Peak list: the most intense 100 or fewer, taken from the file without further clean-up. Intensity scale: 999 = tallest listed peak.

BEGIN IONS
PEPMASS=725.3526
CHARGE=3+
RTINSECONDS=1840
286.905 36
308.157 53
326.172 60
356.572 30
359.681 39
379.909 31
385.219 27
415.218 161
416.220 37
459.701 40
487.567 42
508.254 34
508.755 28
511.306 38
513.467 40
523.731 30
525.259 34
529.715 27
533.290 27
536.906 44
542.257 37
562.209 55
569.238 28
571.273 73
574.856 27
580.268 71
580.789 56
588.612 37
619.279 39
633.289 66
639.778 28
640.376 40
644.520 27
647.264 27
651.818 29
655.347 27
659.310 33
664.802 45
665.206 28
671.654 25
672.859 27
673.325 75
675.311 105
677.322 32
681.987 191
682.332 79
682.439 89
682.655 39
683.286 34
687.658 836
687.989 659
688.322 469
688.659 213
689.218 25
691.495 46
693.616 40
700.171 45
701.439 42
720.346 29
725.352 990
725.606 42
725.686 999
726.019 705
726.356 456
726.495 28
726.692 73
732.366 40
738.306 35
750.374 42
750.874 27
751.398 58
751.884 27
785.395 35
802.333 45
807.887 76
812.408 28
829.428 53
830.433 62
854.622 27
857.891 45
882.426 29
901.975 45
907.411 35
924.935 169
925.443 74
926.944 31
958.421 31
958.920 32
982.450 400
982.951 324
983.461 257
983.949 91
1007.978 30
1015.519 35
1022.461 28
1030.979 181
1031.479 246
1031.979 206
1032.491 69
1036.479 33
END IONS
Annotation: y6 (732.366), y7 +P (829.428), y7^2 (415.218), y8 +W (1015.519), y8^2 (508.254), y12^2 (750.374), y13^2 +D (807.887), y15^2 +SF (924.935), y16^2 +D (982.450), y17^2 +P (1030.979), y17^3 (687.658), b3 +LPD (326.172), b6 +SFD (675.311), b10^2 (580.268), b11^2 +W (673.325), b15^2 (907.411), y7-NH3 (812.408), y17-NH3^2 (1022.461), b3-H2O (308.157), b5-H2O (542.257), b10-H2O^2 (571.273), b11-NH3^2 (664.802), prec^3 (725.352), y8^2 13C (508.755), y17^3 13C (687.989), y17^3 13C2 (688.322), y17^3 13C3 (688.659), prec^3 13C (725.686), prec^3 13C2 (726.019), prec^3 13C3 (726.356), y12^2 13C (750.874), y15^2 13C (925.443), y16^2 13C (982.951), y17^2 13C (1031.479), y17^2 13C2 (1031.979)
Proposed peptides:
1. LPDSFDAREQWPNC(cam)PTIK, probability 0.99
Modifications: carbamidomethylation on C14
Elemental formula: C96H144N26O30S
Calculated mass: 2173.0262 Da
Mass error: +4.5 ppm
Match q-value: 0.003
Stretches of unproven order: S4-F5, A7-Q10, N13-P15, T16-K18

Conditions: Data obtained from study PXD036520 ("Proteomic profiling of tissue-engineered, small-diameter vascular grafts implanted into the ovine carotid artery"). Sample origin: Ovis aries. Proteins were cut into peptides with trypsin. The data come from timsTOF Pro.